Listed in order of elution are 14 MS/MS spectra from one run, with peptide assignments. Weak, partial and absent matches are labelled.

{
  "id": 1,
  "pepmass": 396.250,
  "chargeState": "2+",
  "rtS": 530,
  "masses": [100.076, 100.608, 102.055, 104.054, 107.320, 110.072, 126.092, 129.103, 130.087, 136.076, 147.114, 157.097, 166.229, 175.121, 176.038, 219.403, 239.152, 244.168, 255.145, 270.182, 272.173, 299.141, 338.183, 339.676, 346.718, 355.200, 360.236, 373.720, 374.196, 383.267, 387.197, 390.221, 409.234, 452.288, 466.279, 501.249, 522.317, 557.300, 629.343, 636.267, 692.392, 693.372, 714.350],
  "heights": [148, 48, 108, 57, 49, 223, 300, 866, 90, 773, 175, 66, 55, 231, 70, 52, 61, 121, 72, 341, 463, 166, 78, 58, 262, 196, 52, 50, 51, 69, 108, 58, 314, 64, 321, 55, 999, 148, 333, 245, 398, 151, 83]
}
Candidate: no confident match

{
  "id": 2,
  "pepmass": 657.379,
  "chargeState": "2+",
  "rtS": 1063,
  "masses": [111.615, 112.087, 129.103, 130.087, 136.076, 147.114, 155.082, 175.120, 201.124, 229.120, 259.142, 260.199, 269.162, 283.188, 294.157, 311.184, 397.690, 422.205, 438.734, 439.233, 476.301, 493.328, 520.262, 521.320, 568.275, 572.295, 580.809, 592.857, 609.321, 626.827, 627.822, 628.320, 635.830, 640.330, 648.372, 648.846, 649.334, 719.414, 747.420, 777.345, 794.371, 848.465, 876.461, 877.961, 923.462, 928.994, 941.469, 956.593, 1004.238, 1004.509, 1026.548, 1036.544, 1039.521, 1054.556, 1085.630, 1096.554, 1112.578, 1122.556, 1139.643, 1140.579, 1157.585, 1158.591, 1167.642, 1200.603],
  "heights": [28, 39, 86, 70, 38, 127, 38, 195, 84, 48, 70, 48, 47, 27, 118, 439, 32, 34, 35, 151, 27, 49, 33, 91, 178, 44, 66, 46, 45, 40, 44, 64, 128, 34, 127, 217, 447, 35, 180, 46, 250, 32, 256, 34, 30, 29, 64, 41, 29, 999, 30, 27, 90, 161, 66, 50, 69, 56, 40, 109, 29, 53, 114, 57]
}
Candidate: EVEAVREQLIK
Assignment confidence: highly likely, 90%
Assignments:
immonium R-NH3	112.087
y1-H2O	129.103
y1-NH3	130.087
y1	147.114
a2	201.124
b2	229.120
y2	260.199
y10 2+	592.857
parent-H2O 2+	648.372
b8-H2O	923.462
b8	941.469
y8	956.593
b9-H2O	1036.544
b9	1054.556
y9	1085.630
a10	1139.643
b10	1167.642

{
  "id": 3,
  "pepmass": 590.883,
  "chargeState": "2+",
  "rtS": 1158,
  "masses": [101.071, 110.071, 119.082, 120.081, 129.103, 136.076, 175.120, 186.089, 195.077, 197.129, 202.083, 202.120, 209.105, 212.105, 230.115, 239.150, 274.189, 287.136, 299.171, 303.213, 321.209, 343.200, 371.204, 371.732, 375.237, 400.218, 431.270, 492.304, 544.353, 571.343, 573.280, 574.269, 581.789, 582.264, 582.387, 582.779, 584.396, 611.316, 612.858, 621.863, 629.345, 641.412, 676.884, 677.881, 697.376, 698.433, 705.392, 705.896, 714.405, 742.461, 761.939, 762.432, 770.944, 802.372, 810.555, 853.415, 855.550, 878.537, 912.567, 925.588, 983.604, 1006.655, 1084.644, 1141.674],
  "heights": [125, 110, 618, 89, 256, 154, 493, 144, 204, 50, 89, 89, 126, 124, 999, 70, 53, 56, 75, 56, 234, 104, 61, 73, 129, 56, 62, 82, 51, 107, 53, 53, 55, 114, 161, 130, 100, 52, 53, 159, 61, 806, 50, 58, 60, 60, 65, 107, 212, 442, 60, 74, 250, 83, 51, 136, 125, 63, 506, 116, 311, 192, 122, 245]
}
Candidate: VRDLIPALKR
Assignment confidence: about even, 60%
Assignments:
y1	175.120
b2-NH3	239.150
y2	303.213
b3	371.204
b8-NH3 2+	431.270
y5	584.396
y7	810.555
b8	878.537
y8	925.588
b9	1006.655
Likely also present: TQLGQTGTAGLTPLQKR (3+), giving b2 230.115, b3 343.200, b4 400.218, y5 641.412, y6 742.461, y8 912.567, y9 983.604, y10 1084.644, y11 1141.674

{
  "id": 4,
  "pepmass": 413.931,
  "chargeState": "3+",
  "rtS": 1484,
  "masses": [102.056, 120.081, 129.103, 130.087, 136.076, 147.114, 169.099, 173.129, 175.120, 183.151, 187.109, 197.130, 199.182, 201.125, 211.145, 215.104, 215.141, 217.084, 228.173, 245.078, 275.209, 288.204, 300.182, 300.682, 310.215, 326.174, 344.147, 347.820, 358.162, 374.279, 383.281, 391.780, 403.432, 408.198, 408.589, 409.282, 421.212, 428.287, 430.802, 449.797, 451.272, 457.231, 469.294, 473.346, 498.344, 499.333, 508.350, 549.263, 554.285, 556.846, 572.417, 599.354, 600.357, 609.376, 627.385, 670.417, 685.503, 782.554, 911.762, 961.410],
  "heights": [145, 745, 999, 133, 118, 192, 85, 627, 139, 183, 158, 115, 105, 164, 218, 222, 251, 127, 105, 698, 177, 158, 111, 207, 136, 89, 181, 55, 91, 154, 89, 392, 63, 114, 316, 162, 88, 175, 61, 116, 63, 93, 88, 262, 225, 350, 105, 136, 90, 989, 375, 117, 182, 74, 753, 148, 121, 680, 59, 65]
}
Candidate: not identified

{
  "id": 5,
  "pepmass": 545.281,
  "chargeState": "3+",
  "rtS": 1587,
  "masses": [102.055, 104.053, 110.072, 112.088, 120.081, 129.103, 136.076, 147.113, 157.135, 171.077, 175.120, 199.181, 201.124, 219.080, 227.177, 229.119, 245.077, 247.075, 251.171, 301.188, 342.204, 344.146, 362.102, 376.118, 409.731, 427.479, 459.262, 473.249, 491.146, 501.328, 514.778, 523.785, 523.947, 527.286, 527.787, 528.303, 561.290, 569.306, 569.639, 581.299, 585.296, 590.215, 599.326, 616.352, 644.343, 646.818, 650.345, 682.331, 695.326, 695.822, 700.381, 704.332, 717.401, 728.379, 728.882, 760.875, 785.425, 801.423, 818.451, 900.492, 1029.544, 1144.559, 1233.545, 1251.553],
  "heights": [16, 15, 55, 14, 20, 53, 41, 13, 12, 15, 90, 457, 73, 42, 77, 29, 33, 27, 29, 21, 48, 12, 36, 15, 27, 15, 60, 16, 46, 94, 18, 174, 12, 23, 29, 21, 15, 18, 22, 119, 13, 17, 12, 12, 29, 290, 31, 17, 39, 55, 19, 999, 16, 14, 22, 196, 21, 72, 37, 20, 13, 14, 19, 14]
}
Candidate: LIDMDEVTTDAVRR
Assignment confidence: almost certain, 98%
Assignments:
immonium E	102.055
immonium M	104.053
immonium R-NH3	112.088
y1	175.120
a2	199.181
int VT	201.124
int DM-CO	219.080
b2	227.177
int ID	229.119
int DE	245.077
int DM	247.075
b3	342.204
int DEV	344.146
int DMD	362.102
int MDE	376.118
y7 2+	409.731
y8 2+	459.262
b4	473.249
int DMDE	491.146
y4	501.328
y9-H2O 2+	514.778
y9 2+	523.785
y10 2+	581.299
y5-NH3	599.326
y5	616.352
y11 2+	646.818
y12-H2O 2+	695.326
y12-NH3 2+	695.822
y6-NH3	700.381
y12 2+	704.332
y6	717.401
y13 2+	760.875
y7-NH3	801.423
y7	818.451
y8-NH3	900.492
y9-NH3	1029.544
y10-NH3	1144.559

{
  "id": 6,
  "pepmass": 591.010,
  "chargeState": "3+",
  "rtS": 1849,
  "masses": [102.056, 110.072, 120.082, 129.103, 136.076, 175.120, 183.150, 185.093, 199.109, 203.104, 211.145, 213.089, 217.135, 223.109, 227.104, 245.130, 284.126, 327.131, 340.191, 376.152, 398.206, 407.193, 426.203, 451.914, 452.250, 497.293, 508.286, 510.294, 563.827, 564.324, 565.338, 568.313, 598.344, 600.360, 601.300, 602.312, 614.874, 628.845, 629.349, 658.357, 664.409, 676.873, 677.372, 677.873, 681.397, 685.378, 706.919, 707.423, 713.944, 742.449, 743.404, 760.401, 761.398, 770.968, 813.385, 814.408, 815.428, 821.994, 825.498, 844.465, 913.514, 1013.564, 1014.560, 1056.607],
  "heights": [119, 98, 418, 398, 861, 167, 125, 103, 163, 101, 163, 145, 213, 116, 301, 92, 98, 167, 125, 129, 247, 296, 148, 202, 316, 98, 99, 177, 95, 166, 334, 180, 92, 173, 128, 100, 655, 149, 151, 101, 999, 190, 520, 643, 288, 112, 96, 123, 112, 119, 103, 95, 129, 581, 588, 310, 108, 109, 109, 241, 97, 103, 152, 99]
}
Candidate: ETGGVVVVLRDITERK
Assignment confidence: highly likely, 90%
Assignments:
a1	102.056
y1-H2O	129.103
a2	203.104
b2-H2O	213.089
b4-H2O	327.131
b5-H2O	426.203
b10-NH3 2+	497.293
y9 2+	565.338
y10 2+	614.874
y11 2+	664.409
y12 2+	713.944
y13 2+	742.449
y6-H2O	743.404
y14 2+	770.968
y8-NH3	1013.564

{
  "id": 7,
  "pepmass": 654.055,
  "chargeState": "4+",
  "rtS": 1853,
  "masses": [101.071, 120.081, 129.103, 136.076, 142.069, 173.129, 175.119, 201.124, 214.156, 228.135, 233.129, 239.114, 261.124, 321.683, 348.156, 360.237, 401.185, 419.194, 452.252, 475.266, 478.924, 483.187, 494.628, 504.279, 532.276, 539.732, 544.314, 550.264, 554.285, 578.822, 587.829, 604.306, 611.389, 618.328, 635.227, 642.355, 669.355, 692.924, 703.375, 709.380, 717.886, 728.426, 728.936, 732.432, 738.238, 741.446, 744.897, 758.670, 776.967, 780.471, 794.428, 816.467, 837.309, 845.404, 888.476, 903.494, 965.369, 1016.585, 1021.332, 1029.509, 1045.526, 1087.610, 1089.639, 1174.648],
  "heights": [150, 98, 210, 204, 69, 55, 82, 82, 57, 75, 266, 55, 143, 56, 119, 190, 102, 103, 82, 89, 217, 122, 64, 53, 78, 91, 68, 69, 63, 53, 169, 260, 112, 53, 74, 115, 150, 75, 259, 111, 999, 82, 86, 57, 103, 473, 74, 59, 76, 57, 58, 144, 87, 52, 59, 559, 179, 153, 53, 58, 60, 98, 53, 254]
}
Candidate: no reliable match

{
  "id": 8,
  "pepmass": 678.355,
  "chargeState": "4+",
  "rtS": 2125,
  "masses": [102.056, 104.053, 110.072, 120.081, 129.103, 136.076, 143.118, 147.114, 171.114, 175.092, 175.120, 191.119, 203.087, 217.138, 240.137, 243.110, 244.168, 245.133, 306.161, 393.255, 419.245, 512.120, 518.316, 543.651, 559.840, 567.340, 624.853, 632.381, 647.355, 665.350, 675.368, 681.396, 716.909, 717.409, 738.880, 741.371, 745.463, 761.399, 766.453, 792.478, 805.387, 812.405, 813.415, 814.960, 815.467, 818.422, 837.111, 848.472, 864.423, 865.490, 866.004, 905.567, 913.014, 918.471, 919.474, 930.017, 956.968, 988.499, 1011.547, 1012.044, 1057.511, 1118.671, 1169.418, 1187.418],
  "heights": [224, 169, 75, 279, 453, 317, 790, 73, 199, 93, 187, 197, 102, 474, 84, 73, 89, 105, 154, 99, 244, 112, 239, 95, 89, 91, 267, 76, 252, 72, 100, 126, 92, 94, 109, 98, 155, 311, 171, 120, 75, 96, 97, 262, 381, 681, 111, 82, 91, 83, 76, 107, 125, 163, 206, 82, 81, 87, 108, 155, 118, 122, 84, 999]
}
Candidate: AFNQEVYETPVGFKYIGQHLLEK
Assignment confidence: more likely than not, 75%
Assignments:
immonium E	102.056
immonium H	110.072
immonium F	120.081
y1-H2O	129.103
immonium Y	136.076
y1	147.114
a2	191.119
y14 3+	543.651
y12 2+	716.909
y12 2+ 13C	717.409
y13 2+	766.453
b21 3+	812.405
y14 2+	814.960
y14 2+ 13C	815.467
y15 2+	865.490
y16 2+	930.017
y17 2+	1011.547
y17 2+ 13C	1012.044

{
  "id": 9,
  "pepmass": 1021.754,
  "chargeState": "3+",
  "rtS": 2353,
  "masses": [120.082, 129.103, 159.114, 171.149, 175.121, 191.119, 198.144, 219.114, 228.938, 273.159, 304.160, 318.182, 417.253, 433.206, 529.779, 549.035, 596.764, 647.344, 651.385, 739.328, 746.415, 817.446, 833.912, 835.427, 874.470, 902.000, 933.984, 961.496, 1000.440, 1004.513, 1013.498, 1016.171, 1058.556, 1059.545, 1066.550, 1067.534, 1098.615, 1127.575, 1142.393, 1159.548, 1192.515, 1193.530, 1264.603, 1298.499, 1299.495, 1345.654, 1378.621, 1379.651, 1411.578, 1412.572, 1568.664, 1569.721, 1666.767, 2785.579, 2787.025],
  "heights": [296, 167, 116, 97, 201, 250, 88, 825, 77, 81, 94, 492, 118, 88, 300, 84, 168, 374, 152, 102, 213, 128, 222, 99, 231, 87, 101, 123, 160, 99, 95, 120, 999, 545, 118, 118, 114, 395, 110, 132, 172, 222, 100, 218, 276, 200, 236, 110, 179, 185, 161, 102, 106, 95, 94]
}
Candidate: not identified

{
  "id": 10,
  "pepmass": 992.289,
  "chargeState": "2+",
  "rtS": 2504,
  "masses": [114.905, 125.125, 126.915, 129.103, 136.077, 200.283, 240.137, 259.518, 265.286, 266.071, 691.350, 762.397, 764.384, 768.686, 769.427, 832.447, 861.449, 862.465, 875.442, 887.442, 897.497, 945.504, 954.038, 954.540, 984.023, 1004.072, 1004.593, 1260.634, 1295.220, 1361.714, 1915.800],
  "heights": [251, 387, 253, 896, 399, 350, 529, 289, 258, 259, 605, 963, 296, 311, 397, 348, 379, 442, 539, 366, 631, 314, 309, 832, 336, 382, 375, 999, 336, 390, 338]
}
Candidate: not identified

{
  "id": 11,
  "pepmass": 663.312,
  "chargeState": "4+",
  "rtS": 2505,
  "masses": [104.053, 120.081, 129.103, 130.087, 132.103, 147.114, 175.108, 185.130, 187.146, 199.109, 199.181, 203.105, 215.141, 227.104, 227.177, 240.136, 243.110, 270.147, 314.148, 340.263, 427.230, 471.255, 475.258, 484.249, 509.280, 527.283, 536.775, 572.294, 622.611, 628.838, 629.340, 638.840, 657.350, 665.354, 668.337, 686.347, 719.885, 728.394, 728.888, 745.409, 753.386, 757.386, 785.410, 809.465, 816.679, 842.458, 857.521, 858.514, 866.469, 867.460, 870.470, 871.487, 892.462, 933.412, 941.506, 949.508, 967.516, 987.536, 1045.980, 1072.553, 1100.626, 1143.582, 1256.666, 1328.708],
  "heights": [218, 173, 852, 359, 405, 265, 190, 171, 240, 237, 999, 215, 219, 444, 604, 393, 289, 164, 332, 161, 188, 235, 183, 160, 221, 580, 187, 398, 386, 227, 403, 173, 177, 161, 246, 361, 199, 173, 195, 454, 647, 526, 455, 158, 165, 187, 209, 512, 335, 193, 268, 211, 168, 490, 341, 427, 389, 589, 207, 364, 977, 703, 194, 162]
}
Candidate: unknown

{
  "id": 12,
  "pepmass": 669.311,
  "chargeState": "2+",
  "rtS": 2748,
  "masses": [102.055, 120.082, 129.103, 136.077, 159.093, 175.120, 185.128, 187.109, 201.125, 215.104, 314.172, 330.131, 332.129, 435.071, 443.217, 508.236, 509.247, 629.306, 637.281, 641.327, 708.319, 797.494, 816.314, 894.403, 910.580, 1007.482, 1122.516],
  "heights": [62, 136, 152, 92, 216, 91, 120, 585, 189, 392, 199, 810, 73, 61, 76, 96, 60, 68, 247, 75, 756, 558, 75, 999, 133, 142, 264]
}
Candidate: none found
Seems to contain ions of: DVDIWAEMMAR (2+), giving y1 175.120, b2 215.104, b3 330.131, b4 443.217, y4 508.236, y5 637.281, y6 708.319, y8 1007.482

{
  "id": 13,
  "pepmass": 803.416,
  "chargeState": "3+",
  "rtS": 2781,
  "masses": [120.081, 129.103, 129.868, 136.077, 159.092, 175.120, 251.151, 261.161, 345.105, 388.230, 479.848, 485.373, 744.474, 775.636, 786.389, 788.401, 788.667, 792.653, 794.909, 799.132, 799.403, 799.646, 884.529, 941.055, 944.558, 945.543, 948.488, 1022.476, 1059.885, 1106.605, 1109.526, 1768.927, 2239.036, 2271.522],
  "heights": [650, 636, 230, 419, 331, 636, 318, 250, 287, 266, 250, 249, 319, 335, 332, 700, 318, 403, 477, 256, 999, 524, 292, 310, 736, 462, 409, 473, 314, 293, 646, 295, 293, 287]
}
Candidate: no confident match

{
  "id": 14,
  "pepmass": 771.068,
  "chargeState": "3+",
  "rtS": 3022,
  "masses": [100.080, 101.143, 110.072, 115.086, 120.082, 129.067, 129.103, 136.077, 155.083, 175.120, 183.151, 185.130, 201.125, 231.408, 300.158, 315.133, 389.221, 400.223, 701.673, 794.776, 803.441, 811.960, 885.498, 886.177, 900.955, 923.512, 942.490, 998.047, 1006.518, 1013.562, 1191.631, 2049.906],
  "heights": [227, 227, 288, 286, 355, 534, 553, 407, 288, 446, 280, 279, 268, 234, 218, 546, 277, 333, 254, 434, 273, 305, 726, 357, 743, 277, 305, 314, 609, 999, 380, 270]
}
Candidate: none found

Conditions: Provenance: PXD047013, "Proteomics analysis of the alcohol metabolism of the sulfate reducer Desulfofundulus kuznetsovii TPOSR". Sample from Desulfofundulus sp. TPOSR. Sample conditions: strain: TPOSR (DSM 110707); genome: GCF_011393055.1; material: cells; treatment: lactate (20 mM) as electron donor; time: mid-exponential phase. Enzymatic digestion was performed using trypsin. The instrument in this experiment was Orbitrap Exploris 480; ions were fragmented by HCD.